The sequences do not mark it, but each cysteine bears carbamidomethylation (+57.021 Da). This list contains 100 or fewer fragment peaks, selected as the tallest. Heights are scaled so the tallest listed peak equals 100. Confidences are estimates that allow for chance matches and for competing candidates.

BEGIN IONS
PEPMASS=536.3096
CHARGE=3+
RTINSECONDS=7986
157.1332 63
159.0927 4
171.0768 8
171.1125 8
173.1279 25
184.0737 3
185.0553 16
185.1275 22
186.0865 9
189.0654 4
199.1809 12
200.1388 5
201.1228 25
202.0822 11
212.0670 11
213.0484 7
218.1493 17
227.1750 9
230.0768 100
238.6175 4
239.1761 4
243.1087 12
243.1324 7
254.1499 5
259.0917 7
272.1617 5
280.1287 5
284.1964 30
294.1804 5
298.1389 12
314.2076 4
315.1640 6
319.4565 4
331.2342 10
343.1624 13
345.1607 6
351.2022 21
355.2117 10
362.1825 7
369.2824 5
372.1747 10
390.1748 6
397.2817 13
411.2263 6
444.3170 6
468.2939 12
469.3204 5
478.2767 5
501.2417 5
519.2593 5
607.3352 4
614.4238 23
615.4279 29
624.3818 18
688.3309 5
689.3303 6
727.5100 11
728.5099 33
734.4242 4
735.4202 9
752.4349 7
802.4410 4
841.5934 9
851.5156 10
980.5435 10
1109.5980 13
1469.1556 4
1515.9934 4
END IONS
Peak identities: 218.1493 y2; 355.2117 y3; 468.2939 y4; 624.3818 y6; 752.4349 y7; 851.5156 y8; 980.5435 y9; 1109.5980 y10; 185.1275 b2; 272.1617 b3; 200.1388 y2-H2O; 201.1228 y2-NH3; 735.4202 y7-NH3; 254.1499 b3-H2O; 157.1332 a2; 314.2076 int(ISL); 372.1747 int(IEE)
Best hit: AISLIEEVQGVLHAK
Confidence: very strong, 99%
Molecular formula: C72H123N19O22 | Matched intensity: 30% | Bonds covered: 10 of 14
Apparently also in the isolation window: DNIIGILLAK, 2+, precursor 535.33. Ions: 230.0768 b2; 331.2342 y3; 343.1624 b3; 444.3170 y4; 614.4238 y6; 727.5100 y7

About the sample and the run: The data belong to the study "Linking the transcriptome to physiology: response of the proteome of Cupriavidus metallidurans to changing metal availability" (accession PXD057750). The sample originates from Cupriavidus metallidurans CH34. Sample details: medium: Tris-buffered mineral salt medium with sodium gluconate. Digestion: trypsin. Note that the data were acquired on Orbitrap Exploris 480 with HCD fragmentation.